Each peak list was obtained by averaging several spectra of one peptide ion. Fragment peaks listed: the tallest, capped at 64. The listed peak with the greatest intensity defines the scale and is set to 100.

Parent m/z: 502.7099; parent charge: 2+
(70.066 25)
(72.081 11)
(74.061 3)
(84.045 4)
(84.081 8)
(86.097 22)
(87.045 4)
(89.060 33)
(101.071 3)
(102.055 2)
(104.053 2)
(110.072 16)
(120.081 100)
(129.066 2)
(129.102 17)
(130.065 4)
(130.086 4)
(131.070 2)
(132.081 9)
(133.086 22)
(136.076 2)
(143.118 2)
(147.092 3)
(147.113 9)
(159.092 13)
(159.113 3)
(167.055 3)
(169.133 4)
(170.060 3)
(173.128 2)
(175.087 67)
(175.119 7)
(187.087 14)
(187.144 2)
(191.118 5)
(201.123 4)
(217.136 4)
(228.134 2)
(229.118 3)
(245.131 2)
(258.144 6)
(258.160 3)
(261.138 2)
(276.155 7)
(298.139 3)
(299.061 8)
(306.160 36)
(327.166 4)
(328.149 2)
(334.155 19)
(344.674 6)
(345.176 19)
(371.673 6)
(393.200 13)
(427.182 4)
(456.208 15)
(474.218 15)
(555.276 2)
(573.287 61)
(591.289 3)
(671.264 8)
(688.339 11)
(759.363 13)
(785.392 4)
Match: FWVES[Phospho]EK
Match confidence: secure
PTMs: phosphorylation on S5
Elemental formula: C44H62N9O16P
Matched intensity: 50%
Bonds covered: 3 of 6
Protein: Large ribosomal subunit protein bL28 (rpmB, P0A7M2)
Residues: 38-44
Taxon: Escherichia coli
Residues the ladder does not order: F1-W2, V3-S5
Annotation: 147.11: y1, 276.16: y2, 671.26: y5, 334.16: b2, 129.10: y1-H2O, 130.09: y1-NH3, 258.14: y2-H2O, 345.18: y3-H3PO4, 474.22: y4-H3PO4, 573.29: y5-H3PO4, 759.36: y6-H3PO4, 306.16: a2, 201.12: internal-VE-CO, 229.12: internal-VE, 72.08: immonium V, 84.05: immonium E-H2O, 84.08: immonium K-NH3, 102.06: immonium E, 120.08: immonium F, 159.09: immonium W

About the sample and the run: The sample derives from Escherichia coli. Peptides were fragmented with HCD.